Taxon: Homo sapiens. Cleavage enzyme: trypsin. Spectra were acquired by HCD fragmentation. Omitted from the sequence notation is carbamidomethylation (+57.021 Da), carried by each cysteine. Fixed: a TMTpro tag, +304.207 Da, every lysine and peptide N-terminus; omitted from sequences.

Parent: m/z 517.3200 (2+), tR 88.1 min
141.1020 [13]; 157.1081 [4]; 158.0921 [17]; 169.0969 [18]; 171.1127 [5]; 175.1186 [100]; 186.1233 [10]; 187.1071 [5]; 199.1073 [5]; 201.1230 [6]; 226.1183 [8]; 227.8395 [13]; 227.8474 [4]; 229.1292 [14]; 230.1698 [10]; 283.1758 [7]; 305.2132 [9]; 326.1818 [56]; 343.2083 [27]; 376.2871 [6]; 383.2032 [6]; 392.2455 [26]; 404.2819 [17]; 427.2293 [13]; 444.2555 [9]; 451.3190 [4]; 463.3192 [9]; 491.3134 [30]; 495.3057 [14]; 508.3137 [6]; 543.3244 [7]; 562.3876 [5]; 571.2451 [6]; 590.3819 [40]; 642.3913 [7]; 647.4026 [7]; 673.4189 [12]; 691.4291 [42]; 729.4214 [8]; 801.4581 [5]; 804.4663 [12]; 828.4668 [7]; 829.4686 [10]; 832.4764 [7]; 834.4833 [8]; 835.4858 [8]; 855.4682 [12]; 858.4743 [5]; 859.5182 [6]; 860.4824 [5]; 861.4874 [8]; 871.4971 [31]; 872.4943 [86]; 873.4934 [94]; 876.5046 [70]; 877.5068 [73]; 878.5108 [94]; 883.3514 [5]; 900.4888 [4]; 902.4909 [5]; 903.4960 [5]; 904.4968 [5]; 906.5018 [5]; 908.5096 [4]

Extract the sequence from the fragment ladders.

The precursor sits at m/z 517.3200 with charge 2+, so the neutral mass is 1032.625 Da.

y ions: C-terminus first, starting mass water plus a proton (19.018):
y1 175.1186: +156.1008 = R
y3 343.2083: +168.0897 = possibly A + P (order not shown)
y4 444.2555: +101.0472 = T
y5 543.3244: +99.0689 = V
y6 642.3913: +99.0669 = V
The whole peptide (MH+) lies 391.24 above the last y ion, matching S with the terminal +304.21

b series | from N-terminus | start H+ (1.007):
b1 392.2455: +391.2382 = S with the terminal +304.21
b2 491.3134: +99.0679 = V
b3 590.3819: +99.0685 = V
b4 691.4291: +101.0472 = T
b6 859.5182: +168.0891 = possibly A + P (order not shown)
Delta mass, final b ion to full peptide (MH+ minus water): 156.10 = R

From these steps alone: SVVT(168.0891 Da)R.

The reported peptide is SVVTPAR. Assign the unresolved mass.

The gap of 168.0891 is PA, calculated 168.090.
Total: 1032.625 Da calculated, 1032.625 Da from the precursor.

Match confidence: 0.99
Peak annotations: y1+ at 175.1186, y3+ at 343.2083, y4+ at 444.2555, y5+ at 543.3244, y6+ at 642.3913, b1+ at 392.2455, b2+ at 491.3134, b3+ at 590.3819, b4+ at 691.4291, b6+ at 859.5182, y1-H2O+ at 157.1081, y1-NH3+ at 158.0921, y2-NH3+ at 229.1292, y3-NH3+ at 326.1818, y4-NH3+ at 427.2293, b4-H2O+ at 673.4189, a2+ at 463.3192, a3+ at 562.3876, precursor-H2O++ at 508.3137, tag ion at 305.2132